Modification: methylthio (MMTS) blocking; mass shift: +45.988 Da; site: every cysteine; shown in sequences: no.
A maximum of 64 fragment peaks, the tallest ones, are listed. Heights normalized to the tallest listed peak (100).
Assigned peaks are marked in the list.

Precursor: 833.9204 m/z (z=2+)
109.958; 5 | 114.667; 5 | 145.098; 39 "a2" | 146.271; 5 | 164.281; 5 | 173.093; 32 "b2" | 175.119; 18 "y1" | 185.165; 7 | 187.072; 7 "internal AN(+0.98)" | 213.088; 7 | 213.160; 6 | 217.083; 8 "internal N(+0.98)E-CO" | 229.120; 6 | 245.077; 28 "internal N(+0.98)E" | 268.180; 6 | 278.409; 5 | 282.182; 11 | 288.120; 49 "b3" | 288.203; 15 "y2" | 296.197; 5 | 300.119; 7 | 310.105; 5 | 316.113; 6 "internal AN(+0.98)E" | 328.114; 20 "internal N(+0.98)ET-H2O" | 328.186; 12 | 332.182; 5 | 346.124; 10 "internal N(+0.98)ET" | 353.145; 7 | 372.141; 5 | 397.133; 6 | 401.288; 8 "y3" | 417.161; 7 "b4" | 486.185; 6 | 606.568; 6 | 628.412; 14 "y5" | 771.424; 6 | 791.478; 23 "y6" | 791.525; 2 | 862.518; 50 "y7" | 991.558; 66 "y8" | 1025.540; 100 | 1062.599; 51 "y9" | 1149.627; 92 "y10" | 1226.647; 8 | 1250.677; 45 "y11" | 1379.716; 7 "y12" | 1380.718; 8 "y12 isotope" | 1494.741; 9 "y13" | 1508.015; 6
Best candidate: TAN(+0.98)ETSAEAYNLLLR 0.99
Calculated monoisotopic mass: 1665.8210 Da
Mass error: +3.2 ppm
Bond coverage: 12 of 14
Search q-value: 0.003
Stretches of unproven order: T1-A2, N11-L12

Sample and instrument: The biological material was derived from Mus musculus. Recorded for this sample: strain: C57BL/6; material: pancreas; health: normal; extract: extracellular matrix proteins. enzyme=trypsin. The experiment used Q Exactive HF-X as its mass spectrometer.